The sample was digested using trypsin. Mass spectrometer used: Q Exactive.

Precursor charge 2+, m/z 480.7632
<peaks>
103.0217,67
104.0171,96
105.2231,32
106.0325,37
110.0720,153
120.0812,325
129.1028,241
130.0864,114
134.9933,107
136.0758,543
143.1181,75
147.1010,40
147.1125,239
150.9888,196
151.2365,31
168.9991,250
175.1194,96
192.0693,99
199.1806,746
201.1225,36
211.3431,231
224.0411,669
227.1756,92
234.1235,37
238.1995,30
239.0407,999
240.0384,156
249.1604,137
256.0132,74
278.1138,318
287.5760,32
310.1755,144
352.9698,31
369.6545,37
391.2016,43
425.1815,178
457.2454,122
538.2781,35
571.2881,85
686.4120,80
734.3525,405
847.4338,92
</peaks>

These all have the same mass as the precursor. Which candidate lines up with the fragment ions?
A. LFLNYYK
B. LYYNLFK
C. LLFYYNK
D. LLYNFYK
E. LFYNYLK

D
Matched b and y ions per candidate: 3 for A, 2 for B, 4 for C, 7 for D and 2 for E.

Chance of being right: 99%
What each peak is: 120.0812: immonium F | 129.1028: y1-H2O+ | 130.0864: y1-NH3+ | 136.0758: immonium Y | 147.1125: y1+ | 199.1806: a2+ | 227.1756: b2+ | 310.1755: y2+ | 425.1815: int YNF | 457.2454: y3+ | 571.2881: y4+ | 734.3525: y5+ | 847.4338: y6+